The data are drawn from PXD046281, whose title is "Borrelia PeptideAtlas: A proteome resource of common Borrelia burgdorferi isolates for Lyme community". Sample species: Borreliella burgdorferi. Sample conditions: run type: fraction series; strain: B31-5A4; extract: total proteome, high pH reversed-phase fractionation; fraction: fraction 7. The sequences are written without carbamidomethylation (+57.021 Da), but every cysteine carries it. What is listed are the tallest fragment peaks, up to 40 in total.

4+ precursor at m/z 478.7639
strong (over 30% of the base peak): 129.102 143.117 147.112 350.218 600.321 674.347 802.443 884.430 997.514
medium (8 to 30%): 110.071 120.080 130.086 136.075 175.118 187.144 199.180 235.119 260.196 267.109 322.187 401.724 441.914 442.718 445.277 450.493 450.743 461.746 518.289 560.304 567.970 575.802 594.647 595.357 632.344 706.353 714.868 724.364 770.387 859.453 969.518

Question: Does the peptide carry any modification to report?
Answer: No.

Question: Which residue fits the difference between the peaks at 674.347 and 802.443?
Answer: The gap is 128.096, which matches lysine (K), residue mass 128.095.

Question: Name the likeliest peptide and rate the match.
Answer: LPDRLICEIKNDGQIK, 99%

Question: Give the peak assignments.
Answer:
| m/z | ion |
|---|---|
| 129.102 | y1-H2O |
| 130.086 | y1-NH3 |
| 147.112 | y1 |
| 260.196 | y2 |
| 401.724 | y7++ |
| 445.277 | y4 |
| 450.493 | y15++++ |
| 450.743 | y15++++ M+1 |
| 560.304 | y5 |
| 567.970 | y14+++ |
| 595.357 | b5 |
| 600.321 | y15+++ |
| 674.347 | y6 |
| 802.443 | y7 |
| 969.518 | a8 |
| 997.514 | b8 |